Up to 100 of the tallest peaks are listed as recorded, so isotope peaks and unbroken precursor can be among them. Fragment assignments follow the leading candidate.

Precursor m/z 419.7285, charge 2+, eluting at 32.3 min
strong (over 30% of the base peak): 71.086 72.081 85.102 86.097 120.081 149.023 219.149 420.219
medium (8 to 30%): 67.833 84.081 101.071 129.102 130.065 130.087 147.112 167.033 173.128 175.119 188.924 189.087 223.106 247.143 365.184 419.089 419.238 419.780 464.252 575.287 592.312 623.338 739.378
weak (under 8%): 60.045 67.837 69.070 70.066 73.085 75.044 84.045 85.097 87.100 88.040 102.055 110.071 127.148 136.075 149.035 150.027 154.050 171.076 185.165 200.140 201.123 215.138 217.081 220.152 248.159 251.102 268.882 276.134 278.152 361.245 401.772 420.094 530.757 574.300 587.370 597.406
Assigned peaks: 147.112 [y1 +K], 278.152 [y2 +M], 365.184 [y3 +S], 464.252 [y4 +V], 592.312 [y5 +Q], 739.378 [y6 +F], 247.143 [b2 +VF], 129.102 [y1-H2O], 130.087 [y1-NH3], 574.300 [y5-H2O], 575.287 [y5-NH3], 219.149 [a2], 60.045 [imm(S)], 72.081 [imm(V)], 84.045 [imm(Q-NH3)], 84.081 [imm(K-NH3)], 101.071 [imm(Q)], 120.081 [imm(F)], 73.085 [imm(V) isotope], 220.152 [a2 isotope]
Match: VFQVSMK
Reliability: 99%
Mods: none | Molecular formula: C38H63N9O10S | Monoisotopic mass: 837.4419 Da | Precursor mass error: +0.7 ppm | Share of listed intensity explained: 39% | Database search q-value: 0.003 | Protein match: Large ribosomal subunit protein uL23 (RPL25, P04456) | Precursor neutral mass: 837.442 Da | Termini: one end was not made by the enzyme

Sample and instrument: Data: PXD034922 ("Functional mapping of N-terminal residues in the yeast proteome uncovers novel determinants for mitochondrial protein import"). The sample originates from Saccharomyces cerevisiae. Sample details: strain: BY4741; material: cells; genotype: NAT3-protein A tagged; treatment: bait Nat3p (NatB); extract: IgG affinity purification of translating ribosomes (sel-TRAP). Digestion of the proteins employed trypsin. MS2 spectra: HCD, acquired on Q Exactive.